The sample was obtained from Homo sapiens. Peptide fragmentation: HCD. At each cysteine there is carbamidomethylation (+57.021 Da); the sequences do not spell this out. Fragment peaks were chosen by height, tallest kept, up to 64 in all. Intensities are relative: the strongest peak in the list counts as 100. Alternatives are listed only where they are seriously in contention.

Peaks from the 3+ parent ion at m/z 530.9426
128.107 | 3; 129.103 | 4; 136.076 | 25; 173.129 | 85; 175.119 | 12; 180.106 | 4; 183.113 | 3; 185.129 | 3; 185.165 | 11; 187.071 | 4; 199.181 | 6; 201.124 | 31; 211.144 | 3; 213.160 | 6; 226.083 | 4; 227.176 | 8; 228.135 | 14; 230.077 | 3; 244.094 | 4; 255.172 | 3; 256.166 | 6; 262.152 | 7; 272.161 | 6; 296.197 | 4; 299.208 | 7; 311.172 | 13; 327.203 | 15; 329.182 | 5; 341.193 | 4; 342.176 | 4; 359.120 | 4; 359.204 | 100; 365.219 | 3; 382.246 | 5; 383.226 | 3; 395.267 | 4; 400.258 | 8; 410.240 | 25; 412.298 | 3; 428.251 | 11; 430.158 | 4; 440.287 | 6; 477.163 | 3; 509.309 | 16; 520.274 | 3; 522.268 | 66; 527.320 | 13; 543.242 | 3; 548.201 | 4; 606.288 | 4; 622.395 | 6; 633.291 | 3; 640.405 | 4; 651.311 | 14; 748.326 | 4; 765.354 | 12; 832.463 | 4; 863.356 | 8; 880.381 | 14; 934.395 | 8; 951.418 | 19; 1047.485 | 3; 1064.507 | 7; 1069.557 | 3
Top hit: SLAGVVIADNEYPSR (prob. 0.99)
Elemental formula: C69H111N19O24
Precursor mass error: +0.6 ppm
Intensity explained: 88%
Bonds covered: 13 of 14
From protein: Synaptobrevin homolog YKT6 (YKT6, O15498)
Order taken from the database: S1-L2
What each peak is:
136.076,Imm-Y
173.129,a_2
175.119,y_1
180.106,y_3²⁺
183.113,b_2-H2O
185.129,internal LA
185.165,internal VI-CO
187.071,internal AD
201.124,b_2
213.160,internal VI
226.083,internal NE-H2O
228.135,internal AGV
230.077,internal DN
244.094,internal NE
256.166,internal GVV
262.152,y_2
272.161,b_3
311.172,b_4-H2O
327.203,internal AGVV
329.182,b_4
341.193,y_3-H2O
342.176,y_3-NH3
359.120,internal DNE
359.204,y_3
400.258,a_5
410.240,b_5-H2O
428.251,b_5
430.158,internal ADNE
509.309,b_6-H2O
522.268,y_4
527.320,b_6
622.395,b_7-H2O
640.405,b_7
651.311,y_5
748.326,y_6-NH3
765.354,y_6
863.356,y_7-NH3
880.381,y_7
934.395,y_8-NH3
951.418,y_8
1047.485,y_9-NH3
1064.507,y_9
1069.557,b_11